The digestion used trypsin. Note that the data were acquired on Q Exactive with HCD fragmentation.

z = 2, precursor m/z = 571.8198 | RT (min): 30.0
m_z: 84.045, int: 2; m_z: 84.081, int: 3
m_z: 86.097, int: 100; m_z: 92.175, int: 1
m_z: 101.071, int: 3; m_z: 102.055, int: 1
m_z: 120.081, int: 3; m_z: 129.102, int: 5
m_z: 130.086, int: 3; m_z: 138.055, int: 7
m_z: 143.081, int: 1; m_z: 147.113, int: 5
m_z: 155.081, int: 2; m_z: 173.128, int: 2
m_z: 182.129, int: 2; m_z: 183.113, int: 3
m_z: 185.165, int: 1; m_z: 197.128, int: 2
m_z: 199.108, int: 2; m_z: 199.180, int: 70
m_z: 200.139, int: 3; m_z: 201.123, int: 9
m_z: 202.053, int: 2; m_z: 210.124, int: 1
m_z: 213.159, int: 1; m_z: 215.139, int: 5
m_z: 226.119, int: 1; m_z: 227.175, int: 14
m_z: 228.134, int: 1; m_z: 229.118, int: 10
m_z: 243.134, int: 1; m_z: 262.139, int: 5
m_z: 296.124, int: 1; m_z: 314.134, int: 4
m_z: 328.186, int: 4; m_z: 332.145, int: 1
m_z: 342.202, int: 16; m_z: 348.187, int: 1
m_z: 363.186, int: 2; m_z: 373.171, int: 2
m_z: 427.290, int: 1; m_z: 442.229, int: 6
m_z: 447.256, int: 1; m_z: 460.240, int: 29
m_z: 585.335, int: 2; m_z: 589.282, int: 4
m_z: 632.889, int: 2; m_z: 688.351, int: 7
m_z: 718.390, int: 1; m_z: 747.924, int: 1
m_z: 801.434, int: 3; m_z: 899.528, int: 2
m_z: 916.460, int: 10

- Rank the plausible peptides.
  LIDIVEPTDK
Estimated probability: 0.99
Alternatives: none in contention

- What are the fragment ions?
  y1 = 147.113 | y2 = 262.139 | y3 = 363.186 | y4 = 460.240 | y5 = 589.282 | y6 = 688.351 | y7 = 801.434 | y8 = 916.460 | b2 = 227.175 | b3 = 342.202 | y1-H2O = 129.102 | y1-NH3 = 130.086 | y4-H2O = 442.229 | a2 = 199.180 | int(IV-CO) = 185.165 | int(PT) = 199.108 | int(ID-CO) = 201.123 | int(IV) = 213.159 | int(ID) = 229.118 | int(PTD-H2O) = 296.124 | int(PTD) = 314.134 | int(DIV) = 328.186 | Imm-E-H2O = 84.045 | Imm-K-NH3 = 84.081 | Imm-L/I = 86.097 | Imm-E = 102.055

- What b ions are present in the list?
  b2 and b3.

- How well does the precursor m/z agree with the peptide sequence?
  Error in ppm: +1.7 (calculated m/z 571.8188).